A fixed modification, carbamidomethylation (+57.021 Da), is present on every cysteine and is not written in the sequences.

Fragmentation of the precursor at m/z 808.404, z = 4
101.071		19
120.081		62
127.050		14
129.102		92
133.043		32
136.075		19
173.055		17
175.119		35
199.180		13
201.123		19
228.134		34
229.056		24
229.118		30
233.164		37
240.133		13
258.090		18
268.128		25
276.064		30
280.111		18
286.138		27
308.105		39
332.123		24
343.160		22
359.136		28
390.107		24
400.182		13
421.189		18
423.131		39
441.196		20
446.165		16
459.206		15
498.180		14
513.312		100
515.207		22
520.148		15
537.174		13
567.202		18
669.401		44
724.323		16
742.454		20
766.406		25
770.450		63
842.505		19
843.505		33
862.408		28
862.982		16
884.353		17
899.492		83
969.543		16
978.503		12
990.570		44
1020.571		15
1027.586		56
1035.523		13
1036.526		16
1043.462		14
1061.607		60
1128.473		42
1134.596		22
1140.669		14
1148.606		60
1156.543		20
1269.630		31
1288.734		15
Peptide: GDLNDCFIPCTPKGCLELIKETGVPIAGR 90%
Modifications: only the fixed ones | Molecular formula: C139H228N38O44S3 | Calculated monoisotopic mass: 3229.5934 Da | Protein's organism: Homo sapiens | Neutral mass: 3229.587 Da
Explained peaks:
101.071		19 "?"
120.081		62 "immonium F"
127.050		14 "?"
129.102		92 "?"
133.043		32 "immonium C(cam)"
136.075		19 "?"
173.055		17 "b(2)"
175.119		35 "y(1)"
199.180		13 "?"
201.123		19 "?"
228.134		34 "?"
229.056		24 "?"
229.118		30 "?"
233.164		37 "?"
240.133		13 "?"
258.090		18 "?"
268.128		25 "b(3)-H2O"
276.064		30 "?"
280.111		18 "?"
286.138		27 "b(3)"
308.105		39 "?"
332.123		24 "?"
343.160		22 "int DLN"
359.136		28 "int PCT"
390.107		24 "int NDC"
400.182		13 "b(4)"
421.189		18 "int CFI"
423.131		39 "int DCF"
441.196		20 "?"
446.165		16 "?"
459.206		15 "?"
498.180		14 "b(5)-NH3"
513.312		100 "y(5)"
515.207		22 "b(5)"
520.148		15 "?"
537.174		13 "int NDCF"
567.202		18 "?"
669.401		44 "y(7)"
724.323		16 "?"
742.454		20 "?"
766.406		25 "?"
770.450		63 "y(8)"
842.505		19 "?"
843.505		33 "?"
862.408		28 "?"
862.982		16 "?"
884.353		17 "?"
899.492		83 "y(9)"
969.543		16 "y(18)++"
978.503		12 "?"
990.570		44 "?"
1020.571		15 "?"
1027.586		56 "y(10)"
1035.523		13 "?"
1036.526		16 "?"
1043.462		14 "?"
1061.607		60 "?"
1128.473		42 "?"
1134.596		22 "?"
1140.669		14 "y(11)"
1148.606		60 "y(21)++"
1156.543		20 "?"
1269.630		31 "?"
1288.734		15 "?"

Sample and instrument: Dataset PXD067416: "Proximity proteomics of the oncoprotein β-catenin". The specimen is from Homo sapiens. Proteins were proteolysed with trypsin. MS instrument: LTQ Orbitrap Velos | fragmentation: HCD.